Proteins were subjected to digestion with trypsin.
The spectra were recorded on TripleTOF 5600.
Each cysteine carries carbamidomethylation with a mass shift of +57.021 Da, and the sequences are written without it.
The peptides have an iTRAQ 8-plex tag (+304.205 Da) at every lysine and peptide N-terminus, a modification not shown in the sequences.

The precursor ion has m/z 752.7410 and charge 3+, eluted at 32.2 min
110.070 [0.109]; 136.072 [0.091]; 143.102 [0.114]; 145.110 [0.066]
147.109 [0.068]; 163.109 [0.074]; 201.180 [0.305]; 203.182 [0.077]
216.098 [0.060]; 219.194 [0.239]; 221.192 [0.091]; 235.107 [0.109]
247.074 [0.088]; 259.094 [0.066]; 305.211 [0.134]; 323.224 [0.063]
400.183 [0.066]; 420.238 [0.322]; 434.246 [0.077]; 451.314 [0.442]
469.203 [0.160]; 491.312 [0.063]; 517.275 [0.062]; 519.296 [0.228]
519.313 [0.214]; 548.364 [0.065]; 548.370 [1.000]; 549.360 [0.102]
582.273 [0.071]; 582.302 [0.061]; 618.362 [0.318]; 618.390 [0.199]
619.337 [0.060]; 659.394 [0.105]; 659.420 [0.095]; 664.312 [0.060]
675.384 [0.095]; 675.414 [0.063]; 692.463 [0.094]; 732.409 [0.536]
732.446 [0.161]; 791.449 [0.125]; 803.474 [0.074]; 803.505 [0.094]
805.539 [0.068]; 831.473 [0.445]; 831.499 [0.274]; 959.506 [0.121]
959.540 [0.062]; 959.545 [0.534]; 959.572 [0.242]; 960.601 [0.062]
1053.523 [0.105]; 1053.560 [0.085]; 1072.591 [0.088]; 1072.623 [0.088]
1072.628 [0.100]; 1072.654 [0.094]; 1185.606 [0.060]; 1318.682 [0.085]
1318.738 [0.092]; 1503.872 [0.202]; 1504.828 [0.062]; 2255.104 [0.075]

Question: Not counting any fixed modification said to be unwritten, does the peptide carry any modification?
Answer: None.

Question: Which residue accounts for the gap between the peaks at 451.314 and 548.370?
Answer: Gap 97.056: proline (P), residue mass 97.053.

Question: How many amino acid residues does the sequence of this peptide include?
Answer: It contains 15 residues.

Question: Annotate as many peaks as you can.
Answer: 247.074 = internal-MD; 305.211 = cleaved tag; 420.238 = b1; 451.314 = y1; 491.312 = a2; 519.313 = b2; 548.370 = y2; 659.394 = y3-NH3; 732.409 = b5; 791.449 = y4; 831.499 = b6; 959.545 = b7; 1053.560 = y6; 1072.628 = b8; 1318.682 = b10

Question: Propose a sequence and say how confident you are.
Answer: DVVGGVQIMDFDQPK (99%)

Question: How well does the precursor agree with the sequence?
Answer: The calculated value is m/z 752.7433, and the resulting error is -3.1 ppm.

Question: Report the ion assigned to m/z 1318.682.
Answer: m/z 1318.682 is labelled b10, which refers to the first 10 residues (DVVGGVQIMD), charge 1+.

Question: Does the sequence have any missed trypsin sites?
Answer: Count: 0.